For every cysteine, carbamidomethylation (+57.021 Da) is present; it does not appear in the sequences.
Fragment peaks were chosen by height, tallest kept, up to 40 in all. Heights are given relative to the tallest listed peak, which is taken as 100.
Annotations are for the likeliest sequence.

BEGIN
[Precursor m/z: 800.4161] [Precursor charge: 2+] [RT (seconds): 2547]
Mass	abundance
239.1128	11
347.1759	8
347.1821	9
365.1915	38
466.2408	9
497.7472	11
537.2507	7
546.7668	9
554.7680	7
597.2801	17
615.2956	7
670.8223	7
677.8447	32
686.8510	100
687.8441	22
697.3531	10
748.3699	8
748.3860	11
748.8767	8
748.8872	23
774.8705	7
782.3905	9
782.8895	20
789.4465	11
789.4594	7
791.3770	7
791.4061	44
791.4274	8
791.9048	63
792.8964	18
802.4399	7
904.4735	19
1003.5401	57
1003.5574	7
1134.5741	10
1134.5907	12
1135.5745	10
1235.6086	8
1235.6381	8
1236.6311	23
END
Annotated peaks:
789.4465 → y7
904.4735 → y8
1003.5401 → y9
1134.5741 → y10
1235.6381 → y11
686.8510 → y12++
365.1915 → b3
466.2408 → b4
597.2801 → b5
670.8223 → b12++
677.8447 → y12-H2O++
347.1821 → b3-H2O
554.7680 → b10-NH3++
791.4061 → parent-H2O++
791.9048 → parent-NH3++
239.1128 → internal HT
1135.5745 → y10 13C
Best hit: NLHTMVDSLNSQLK, probability 99%
Modified residues: none | Molecular formula: C67H114N20O23S | Calculated mass: 1598.8086 Da | Explained intensity: 64% | Taxon: Candidatus Lokiarchaeum | Order taken from the database: N1-L2, S8-Q12, L13-K14

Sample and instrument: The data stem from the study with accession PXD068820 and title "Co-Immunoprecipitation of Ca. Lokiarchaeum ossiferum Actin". The origin of the sample is Candidatus Lokiarchaeum ossiferum. The sample: material: formaldehyde-crosslinked cell lysate; treatment: anti-Lokiactin antibody pull-down; extract: immunoprecipitation, on-bead digest. The sample was digested using trypsin. Measured on timsTOF HT.